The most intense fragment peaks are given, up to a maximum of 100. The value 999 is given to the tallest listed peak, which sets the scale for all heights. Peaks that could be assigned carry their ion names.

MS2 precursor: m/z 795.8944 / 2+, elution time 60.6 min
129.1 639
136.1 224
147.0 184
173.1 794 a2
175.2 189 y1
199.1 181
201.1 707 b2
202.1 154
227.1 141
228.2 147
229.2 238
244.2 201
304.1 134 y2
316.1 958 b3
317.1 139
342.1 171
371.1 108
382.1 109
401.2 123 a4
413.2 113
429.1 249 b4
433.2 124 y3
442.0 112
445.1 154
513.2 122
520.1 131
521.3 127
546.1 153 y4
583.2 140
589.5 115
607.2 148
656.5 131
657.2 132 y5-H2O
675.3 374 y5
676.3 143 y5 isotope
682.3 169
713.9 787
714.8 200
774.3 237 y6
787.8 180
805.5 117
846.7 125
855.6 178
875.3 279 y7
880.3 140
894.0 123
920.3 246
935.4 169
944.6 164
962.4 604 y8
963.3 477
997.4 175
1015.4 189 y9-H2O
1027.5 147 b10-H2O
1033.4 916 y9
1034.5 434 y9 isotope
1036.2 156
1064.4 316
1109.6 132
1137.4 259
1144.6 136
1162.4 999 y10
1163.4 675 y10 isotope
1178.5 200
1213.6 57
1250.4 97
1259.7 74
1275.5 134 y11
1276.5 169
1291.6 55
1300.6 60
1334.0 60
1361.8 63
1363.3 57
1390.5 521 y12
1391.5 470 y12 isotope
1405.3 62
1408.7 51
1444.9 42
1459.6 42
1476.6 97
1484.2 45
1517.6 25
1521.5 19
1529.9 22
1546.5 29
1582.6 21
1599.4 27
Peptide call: TVDIEASTVEIEER
Match probability: 99%
Could also be: -
PTMs: none; Calculated mass: 1589.7784 Da; Precursor error: -2.6 ppm; Bond coverage: 12 of 13; Order taken from the database: T1-V2

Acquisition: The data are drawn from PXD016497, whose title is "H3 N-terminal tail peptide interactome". Sample: Xenopus laevis. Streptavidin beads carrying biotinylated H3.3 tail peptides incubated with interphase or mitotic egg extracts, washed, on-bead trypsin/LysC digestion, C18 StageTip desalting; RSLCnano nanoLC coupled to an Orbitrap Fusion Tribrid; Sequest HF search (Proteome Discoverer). The sample: material: egg extract; extract: biotinylated H3.3 N-terminal tail peptide pull-down, streptavidin beads. Proteolysis was carried out with trypsin. The spectra were recorded with HCD fragmentation. Low-resolution MS/MS; allow 0.5 m/z on fragment masses.